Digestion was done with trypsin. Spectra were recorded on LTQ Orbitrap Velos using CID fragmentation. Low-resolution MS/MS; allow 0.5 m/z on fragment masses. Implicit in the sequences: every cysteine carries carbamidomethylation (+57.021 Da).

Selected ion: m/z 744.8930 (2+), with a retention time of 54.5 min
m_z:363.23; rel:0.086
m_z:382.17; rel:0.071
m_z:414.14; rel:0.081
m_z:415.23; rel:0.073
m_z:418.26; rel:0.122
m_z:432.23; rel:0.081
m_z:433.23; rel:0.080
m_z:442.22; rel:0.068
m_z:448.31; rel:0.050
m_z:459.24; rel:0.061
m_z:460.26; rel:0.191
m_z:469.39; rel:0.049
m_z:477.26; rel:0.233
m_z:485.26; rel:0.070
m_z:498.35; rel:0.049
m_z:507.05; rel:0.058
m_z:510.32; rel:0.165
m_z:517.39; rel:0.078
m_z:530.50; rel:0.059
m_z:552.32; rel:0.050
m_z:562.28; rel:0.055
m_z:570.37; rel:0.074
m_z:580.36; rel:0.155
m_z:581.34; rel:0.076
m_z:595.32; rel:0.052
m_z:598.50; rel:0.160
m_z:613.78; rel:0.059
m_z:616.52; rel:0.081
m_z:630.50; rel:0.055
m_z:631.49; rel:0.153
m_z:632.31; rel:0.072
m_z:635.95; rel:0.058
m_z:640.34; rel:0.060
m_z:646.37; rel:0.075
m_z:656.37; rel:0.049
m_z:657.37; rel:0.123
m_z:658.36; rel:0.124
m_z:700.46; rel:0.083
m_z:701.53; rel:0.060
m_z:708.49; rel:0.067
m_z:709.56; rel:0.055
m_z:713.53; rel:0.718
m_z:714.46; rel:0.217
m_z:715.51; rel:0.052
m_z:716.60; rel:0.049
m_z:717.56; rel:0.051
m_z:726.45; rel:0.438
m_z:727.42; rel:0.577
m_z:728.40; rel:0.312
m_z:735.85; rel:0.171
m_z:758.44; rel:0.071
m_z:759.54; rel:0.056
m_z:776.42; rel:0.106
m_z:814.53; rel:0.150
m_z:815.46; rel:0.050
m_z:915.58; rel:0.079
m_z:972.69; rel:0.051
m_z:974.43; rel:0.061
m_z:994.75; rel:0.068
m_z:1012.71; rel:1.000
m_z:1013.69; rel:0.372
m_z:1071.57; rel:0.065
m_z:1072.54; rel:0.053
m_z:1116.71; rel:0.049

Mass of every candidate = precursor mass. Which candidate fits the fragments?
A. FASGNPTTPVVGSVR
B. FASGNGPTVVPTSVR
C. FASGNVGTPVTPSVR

It's A: FASGNPTTPVVGSVR. Totals of matched b and y ions: 14 for A, 7 for B and 6 for C.

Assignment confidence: confident
Annotation: b_4 363.23, y_4 418.26, b_5-H2O 459.24, b_5-NH3 460.26, b_5 477.26, y_5 517.39, y_6-H2O 598.50, y_6 616.52, y_13^2+ 635.95, b_7-H2O 657.37, b_7-NH3 658.36, y_7 713.53, y_7 13C 714.46, prec-H2O^2+ 735.85, b_8-H2O 758.44, b_8 776.42, y_8 814.53, y_8 13C 815.46, y_9 915.58, y_10 1012.71, y_10 13C 1013.69, b_11 1071.57, b_11 13C 1072.54